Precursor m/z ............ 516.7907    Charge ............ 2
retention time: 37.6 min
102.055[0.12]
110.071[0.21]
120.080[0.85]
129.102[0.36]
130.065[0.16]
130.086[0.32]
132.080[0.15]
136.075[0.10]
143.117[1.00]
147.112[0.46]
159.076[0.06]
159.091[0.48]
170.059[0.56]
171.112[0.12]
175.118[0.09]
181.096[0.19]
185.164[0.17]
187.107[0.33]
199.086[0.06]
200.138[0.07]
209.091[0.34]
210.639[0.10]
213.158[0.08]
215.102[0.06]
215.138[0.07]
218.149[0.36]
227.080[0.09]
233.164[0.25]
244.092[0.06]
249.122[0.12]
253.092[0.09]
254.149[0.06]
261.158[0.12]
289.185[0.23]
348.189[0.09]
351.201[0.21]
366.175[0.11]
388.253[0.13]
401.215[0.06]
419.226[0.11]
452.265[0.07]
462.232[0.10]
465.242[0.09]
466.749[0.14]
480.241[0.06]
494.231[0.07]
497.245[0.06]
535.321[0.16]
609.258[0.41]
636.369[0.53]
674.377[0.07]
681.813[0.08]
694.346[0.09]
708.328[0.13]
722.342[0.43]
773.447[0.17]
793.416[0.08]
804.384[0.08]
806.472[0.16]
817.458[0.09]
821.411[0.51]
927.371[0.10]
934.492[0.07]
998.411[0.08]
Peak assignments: a1 = 102.055, F immonium = 120.080, y1-H2O = 129.102, y1-NH3 = 130.086, y1 = 147.112, y2-H2O = 200.138, b2-H2O = 209.091, y2 = 218.149, y3 = 289.185, int. TFV = 348.189, y4 = 388.253, int. GITF = 419.226, y9²⁺ = 452.265, b5-H2O = 480.241, y5 = 535.321, y6 = 636.369, y8 = 806.472
Best match: EPGITFVAAK (99%)
Modifications: none; Molecular formula: C48H77N11O14; Monoisotopic mass: 1031.5651 Da; Explained intensity: 36%; Cleavages seen: 8 of 9; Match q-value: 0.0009; Source protein: Lysosomal aspartic protease-like (LOC116286470, A0A6P8H8V3); Position in protein: 166-175; Observed mass: 1031.567 Da; Residues whose order the peaks leave open: G3-I4

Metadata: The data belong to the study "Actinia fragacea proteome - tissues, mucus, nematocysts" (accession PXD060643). In terms of species, the sample is from Actinia fragacea. The sample: extract: SDT buffer protein extract, trypsin digest. Proteolysis was carried out with trypsin. Run on Q Exactive HF.